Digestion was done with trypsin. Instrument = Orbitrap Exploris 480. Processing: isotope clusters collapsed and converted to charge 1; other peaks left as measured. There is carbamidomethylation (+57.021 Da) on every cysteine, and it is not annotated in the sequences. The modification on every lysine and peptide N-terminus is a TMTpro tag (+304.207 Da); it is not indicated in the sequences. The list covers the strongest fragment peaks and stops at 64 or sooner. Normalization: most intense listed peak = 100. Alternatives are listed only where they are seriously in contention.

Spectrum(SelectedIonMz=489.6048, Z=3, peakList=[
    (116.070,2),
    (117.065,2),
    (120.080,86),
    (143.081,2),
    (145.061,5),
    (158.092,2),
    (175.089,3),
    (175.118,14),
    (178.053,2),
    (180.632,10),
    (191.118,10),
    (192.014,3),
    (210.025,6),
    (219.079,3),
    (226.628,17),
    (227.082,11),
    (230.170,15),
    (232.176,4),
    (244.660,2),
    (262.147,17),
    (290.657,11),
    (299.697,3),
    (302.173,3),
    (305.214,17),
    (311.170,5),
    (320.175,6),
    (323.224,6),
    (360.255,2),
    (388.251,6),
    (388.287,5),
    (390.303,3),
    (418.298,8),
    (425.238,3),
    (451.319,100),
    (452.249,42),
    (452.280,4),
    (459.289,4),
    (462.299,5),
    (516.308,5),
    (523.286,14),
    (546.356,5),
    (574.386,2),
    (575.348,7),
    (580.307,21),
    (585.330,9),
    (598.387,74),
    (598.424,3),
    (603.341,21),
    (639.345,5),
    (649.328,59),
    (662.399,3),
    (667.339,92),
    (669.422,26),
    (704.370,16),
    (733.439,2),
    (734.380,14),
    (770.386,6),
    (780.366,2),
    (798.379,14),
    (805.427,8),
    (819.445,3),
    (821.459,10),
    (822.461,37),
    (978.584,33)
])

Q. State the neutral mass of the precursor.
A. Mass (neutral) 1465.793 Da, computed as (m/z − 1.00728) × 3.

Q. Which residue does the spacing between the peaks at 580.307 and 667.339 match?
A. The gap equals 87.032 and corresponds to serine (S), which has a residue mass of 87.032.

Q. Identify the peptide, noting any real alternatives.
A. M[Oxidation]AGSMAFK
Conf.: almost certain
Also possible: nothing close

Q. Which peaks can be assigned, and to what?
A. 117.065 internal GS-CO, 120.080 imm. F, 145.061 internal GS, 219.079 internal SM, 299.697 y2++, 305.214 tag ion, 451.319 y1, 452.249 b1, 459.289 b2-CH4SO, 516.308 b3-CH4SO, 523.286 b2, 580.307 b3, 598.387 y2, 603.341 b4-CH4SO, 639.345 a4, 649.328 b4-H2O, 667.339 b4, 669.422 y3, 734.380 b5-CH4SO, 770.386 a5, 780.366 b5-H2O, 798.379 b5

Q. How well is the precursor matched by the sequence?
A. theoretical_mz=489.6046; error=+0.5 ppm.